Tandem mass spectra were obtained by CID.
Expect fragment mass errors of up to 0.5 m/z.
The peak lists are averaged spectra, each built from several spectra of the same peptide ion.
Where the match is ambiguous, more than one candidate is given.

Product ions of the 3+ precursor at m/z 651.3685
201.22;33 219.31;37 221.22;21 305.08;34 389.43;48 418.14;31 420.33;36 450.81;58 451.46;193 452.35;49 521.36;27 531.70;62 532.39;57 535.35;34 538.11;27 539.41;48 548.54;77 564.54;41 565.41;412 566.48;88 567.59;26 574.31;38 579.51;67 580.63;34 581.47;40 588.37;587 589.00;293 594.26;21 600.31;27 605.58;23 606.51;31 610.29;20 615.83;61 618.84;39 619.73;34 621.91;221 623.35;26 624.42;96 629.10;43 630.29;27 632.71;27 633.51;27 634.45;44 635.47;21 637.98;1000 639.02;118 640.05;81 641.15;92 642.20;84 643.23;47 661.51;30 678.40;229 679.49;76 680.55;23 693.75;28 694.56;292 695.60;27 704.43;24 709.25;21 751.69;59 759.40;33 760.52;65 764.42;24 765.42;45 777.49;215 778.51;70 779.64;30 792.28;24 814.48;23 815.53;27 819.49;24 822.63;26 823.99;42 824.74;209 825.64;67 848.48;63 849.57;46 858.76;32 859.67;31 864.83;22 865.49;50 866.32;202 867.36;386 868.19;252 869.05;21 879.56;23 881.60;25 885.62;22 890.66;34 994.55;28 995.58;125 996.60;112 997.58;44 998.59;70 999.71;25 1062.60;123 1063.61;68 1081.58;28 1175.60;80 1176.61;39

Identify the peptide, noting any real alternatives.
[iTRAQ8plex]-DANVDDQIVLNK[iTRAQ8plex] (confidence 99%)

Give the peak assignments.
451.46	y1
565.41	y2
678.40	y3
777.49	y4
890.66	y5
420.33	b1
704.43	b4
819.49	b5
1062.60	b7
1175.60	b8
588.37	b8²⁺
637.98	b9²⁺
694.56	b10²⁺
452.35	y1 13C
566.48	y2 13C
679.49	y3 13C
778.51	y4 13C
1063.61	b7 13C
1176.61	b8 13C

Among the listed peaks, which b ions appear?
b1, b4, b5, b7, b8, b9 and b10.

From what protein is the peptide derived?
Large ribosomal subunit protein bL21c (RPL21, P51412), residues 126 to 137.

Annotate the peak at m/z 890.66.
At m/z 890.66 the ion is y5, which denotes the last 5 residues (IVLNK), charge 1+.

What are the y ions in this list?
y1, y2, y3, y4 and y5.